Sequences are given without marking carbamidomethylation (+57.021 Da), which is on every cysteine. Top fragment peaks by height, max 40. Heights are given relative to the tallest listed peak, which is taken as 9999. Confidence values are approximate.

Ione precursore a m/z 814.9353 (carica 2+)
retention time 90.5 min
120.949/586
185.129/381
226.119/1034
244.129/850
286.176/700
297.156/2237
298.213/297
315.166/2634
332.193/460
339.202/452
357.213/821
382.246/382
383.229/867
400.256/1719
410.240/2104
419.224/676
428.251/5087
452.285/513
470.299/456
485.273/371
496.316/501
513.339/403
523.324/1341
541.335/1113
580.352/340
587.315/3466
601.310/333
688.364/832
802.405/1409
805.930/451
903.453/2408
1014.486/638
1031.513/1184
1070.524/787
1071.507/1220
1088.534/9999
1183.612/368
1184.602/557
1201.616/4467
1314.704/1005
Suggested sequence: AATALIGQTNTPASGGAK
Confidence in the match: 0.99
Calculated mass: 1627.8529 Da | Mass error: +1.9 ppm | Matched intensity: 91% | Bond coverage: 11 of 17 | Neutral mass: 1627.856 Da | Peptide ends: one end was not made by the enzyme
Fragment annotation: 185.129 int AL, 226.119 b3-H2O+, 244.129 b3+, 286.176 int TAL, 297.156 b4-H2O+, 298.213 int ALI, 315.166 b4+, 332.193 y4+, 357.213 int ATAL, 400.256 a5+, 410.240 b5-H2O+, 419.224 y5+, 428.251 b5+, 513.339 a6+, 523.324 b6-H2O+, 541.335 b6+, 587.315 y7+, 601.310 y13++, 688.364 y8+, 802.405 y9+, 805.930 p-H2O++, 903.453 y10+, 1014.486 y11-NH3+, 1031.513 y11+, 1070.524 y12-H2O+, 1071.507 y12-NH3+, 1088.534 y12+, 1183.612 y13-H2O+, 1201.616 y13+, 1314.704 y14+

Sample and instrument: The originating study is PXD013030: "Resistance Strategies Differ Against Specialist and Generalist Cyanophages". Digestion: trypsin. These are HCD spectra acquired on Q Exactive.